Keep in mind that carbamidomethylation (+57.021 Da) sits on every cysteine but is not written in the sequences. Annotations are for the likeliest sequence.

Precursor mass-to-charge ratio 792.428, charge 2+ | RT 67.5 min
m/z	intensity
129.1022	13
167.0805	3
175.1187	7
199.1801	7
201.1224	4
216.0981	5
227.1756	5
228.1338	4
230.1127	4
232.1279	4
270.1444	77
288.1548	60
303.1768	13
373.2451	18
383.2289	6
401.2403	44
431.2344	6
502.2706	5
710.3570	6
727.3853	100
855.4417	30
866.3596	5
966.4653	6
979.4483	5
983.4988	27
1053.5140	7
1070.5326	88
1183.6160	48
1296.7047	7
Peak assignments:
y1 +R 175.1187
y2 +Q 303.1768
y3 +Q 431.2344
y4 +A 502.2706
y6 +PQ 727.3853
y7 +Q 855.4417
y8 +Q 983.4988
y9 +S 1070.5326
y10 +I 1183.6160
y11 +I 1296.7047
b3 +SSL 288.1548
b4 +I 401.2403
y6-17 710.3570
y8-17 966.4653
y9-17 1053.5140
b3-18 270.1444
b4-18 383.2289
a4 373.2451
internal LI-28 199.1801
internal SL 201.1224
internal SQ 216.0981
internal LI 227.1756
Proposed peptide: SSLIISQQPQAQQR [99%]
Calculated mass: 1582.8427 Da | Intensity explained: 94% | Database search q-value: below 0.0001 | Source protein: Sorbin and SH3 domain containing 1 (Sorbs1, A0A668KL65) | Location: 920-933 | Species: Mus musculus | Order not fixed by the main ion series: S1-L3, P9-Q10

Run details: The material is from Mus musculus. Recorded for this sample: material: whole brain lysate immunoprecipitate; treatment: control IgG IP; extract: gel plug in-gel tryptic digest. Proteins were cut into peptides with trypsin. For these measurements the instrument was Q Exactive Plus.